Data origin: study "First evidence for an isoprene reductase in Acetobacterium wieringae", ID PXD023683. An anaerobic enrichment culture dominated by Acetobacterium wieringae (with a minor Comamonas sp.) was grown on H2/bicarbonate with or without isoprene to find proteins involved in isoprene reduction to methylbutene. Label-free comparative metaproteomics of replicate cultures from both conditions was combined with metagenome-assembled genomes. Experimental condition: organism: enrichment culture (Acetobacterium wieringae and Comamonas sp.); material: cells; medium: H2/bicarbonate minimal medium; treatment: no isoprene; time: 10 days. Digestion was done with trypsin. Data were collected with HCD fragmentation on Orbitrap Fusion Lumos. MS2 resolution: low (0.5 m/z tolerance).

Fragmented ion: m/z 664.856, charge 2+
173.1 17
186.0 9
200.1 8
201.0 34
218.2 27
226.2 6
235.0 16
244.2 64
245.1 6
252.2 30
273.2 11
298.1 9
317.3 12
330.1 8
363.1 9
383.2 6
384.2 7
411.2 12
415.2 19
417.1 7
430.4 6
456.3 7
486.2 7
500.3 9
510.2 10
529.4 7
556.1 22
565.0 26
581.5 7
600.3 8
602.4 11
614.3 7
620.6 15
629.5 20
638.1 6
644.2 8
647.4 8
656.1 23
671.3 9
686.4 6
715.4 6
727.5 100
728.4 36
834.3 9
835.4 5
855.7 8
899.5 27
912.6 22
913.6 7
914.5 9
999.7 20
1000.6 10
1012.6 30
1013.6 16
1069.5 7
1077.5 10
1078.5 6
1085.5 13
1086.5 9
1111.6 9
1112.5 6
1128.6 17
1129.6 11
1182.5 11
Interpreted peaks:
| m/z | ion |
|---|---|
| 173.1 | a2 |
| 200.1 | y2-H2O |
| 201.0 | b2 |
| 218.2 | y2 |
| 317.3 | y3 |
| 330.1 | b3 |
| 417.1 | b4 |
| 430.4 | y4 |
| 456.3 | b5-H2O |
| 500.3 | y10++ |
| 565.0 | y11++ |
| 602.4 | b6 |
| 620.6 | y12-H2O++ |
| 629.5 | y12++ |
| 656.1 | precursor-H2O++ |
| 671.3 | a7 |
| 727.5 | y7 |
| 728.4 | y7 isotope |
| 855.7 | y8 |
| 899.5 | b9 |
| 912.6 | y9 |
| 913.6 | y9 isotope |
| 999.7 | y10 |
| 1000.6 | y10 isotope |
| 1012.6 | b10 |
| 1013.6 | b10 isotope |
| 1111.6 | b11 |
| 1112.5 | b11 isotope |
| 1128.6 | y11 |
| 1129.6 | y11 isotope |
| 1182.5 | b12 |
Proposed sequence: AEESGKPAEIVAK (confidence 0.99)
Mods: none; Theoretical neutral mass: 1327.6983 Da; Intensity explained: 60%; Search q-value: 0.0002; Precursor neutral mass: 1327.697 Da